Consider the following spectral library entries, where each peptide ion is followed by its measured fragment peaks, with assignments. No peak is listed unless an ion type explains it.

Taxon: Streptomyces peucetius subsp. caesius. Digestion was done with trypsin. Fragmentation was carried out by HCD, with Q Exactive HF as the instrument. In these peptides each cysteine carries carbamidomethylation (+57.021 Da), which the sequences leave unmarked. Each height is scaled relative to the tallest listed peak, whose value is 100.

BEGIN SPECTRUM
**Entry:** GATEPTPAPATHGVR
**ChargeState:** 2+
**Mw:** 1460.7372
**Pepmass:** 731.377
|mz|norm. int.|label|
|:---|:---|:---|
|141.1018|10|internal PA-CO|
|169.0970|12|internal PA|
|171.1135|15|internal PT-CO|
|175.1192|22|y1|
|199.1071|18|internal PT|
|212.1033|35|b3-H2O|
|230.1128|18|b3|
|331.2092|7|y3|
|341.1465|24|b4-H2O|
|359.1528|8|b4|
|369.2057|27|y7²⁺|
|453.2526|42|y9²⁺|
|552.3000|7|y11²⁺|
|737.4072|49|y7|
|905.4933|100|y9|
|1006.5350|13|y10|
|1103.5978|96|y11|
END SPECTRUM
Posterior probability: 99%

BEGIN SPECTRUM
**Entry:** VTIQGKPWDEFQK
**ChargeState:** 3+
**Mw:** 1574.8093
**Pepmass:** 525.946
|mz|norm. int.|label|
|:---|:---|:---|
|120.0812|44|imm. F|
|129.1024|100|y1-H2O|
|130.0865|14|y1-NH3|
|147.1131|17|y1|
|159.0916|11|imm. W|
|173.1288|43|a2|
|183.1124|12|b2-H2O|
|186.1234|21|internal GK|
|187.1445|47|internal TI-CO|
|197.1281|9|internal TI-H2O|
|201.1240|24|b2|
|215.1391|13|internal TI|
|242.1497|14|internal IQ|
|258.1452|12|y2-NH3|
|399.1671|14|internal PWD|
|422.2385|12|y3|
|475.2252|10|y7²⁺|
|528.2072|11|internal PWDE|
|551.2804|14|y4|
|622.8076|12|y10-H2O²⁺|
|623.3031|27|y10-NH3²⁺|
|666.3049|13|y5|
|852.3882|10|y6|
|949.4418|78|y7|
|1134.5498|10|y9|
END SPECTRUM
Posterior probability: 99%

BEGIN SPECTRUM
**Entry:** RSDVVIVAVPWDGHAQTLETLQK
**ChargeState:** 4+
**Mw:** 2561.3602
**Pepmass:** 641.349
|mz|norm. int.|label|
|:---|:---|:---|
|197.1289|12|internal VP|
|256.1441|18|internal PW-CO|
|257.1608|14|y2-H2O|
|258.1451|20|y2-NH3|
|275.1710|11|y2|
|284.1388|18|internal PW|
|335.6969|15|b6²⁺|
|359.1684|10|b3|
|385.2314|23|b7²⁺|
|388.2536|10|y3|
|399.1678|11|internal PWD|
|420.7510|9|b8²⁺|
|458.2360|20|b4|
|489.3022|13|y4|
|557.3049|75|b5|
|664.2844|11|internal PWDGHA|
|670.3900|100|b6|
|670.8416|8|y12²⁺|
|769.4573|48|b7|
|812.3968|42|y14²⁺|
|832.4743|10|y7|
|840.4910|65|b8|
|939.5609|12|b9|
|960.5270|8|y8|
|1031.5668|10|y9|
|1225.6497|9|y11|
END SPECTRUM
Posterior probability: 99%

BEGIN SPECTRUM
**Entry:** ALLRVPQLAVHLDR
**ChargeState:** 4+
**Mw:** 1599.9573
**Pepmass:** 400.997
|mz|norm. int.|label|
|:---|:---|:---|
|157.1337|100|a2|
|175.1191|64|y1|
|185.1294|34|b2|
|198.1243|16|internal PQ-CO|
|226.1182|10|internal PQ|
|237.1353|11|internal VH|
|270.1935|13|internal LR|
|270.6486|44|y4²⁺|
|290.1462|10|y2|
|320.1817|10|y5²⁺|
|369.2623|19|internal LRV|
|403.2290|47|y3|
|472.9525|18|y12³⁺|
|540.2883|73|y4|
|639.3572|34|y5|
|710.3971|30|y6|
|750.5008|12|a7|
|778.4903|16|b7|
|823.4734|15|y7|
END SPECTRUM
Posterior probability: 99%

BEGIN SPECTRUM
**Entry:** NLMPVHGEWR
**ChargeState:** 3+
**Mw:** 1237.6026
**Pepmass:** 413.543
|mz|norm. int.|label|
|:---|:---|:---|
|86.0968|69|imm. L/I|
|87.0557|11|a1|
|104.0536|28|imm. M|
|110.0717|77|imm. H|
|159.0913|40|imm. W|
|169.1342|40|internal PV-CO|
|175.1194|70|y1|
|197.1281|21|internal PV|
|200.1396|77|a2|
|334.1896|13|internal PVH|
|342.6643|100|y5²⁺|
|361.1991|46|y2|
|440.7263|38|y7²⁺|
|547.2640|71|y4|
|684.3192|64|y5|
|783.3825|21|y6|
|880.4391|21|y7|
END SPECTRUM
Posterior probability: 99%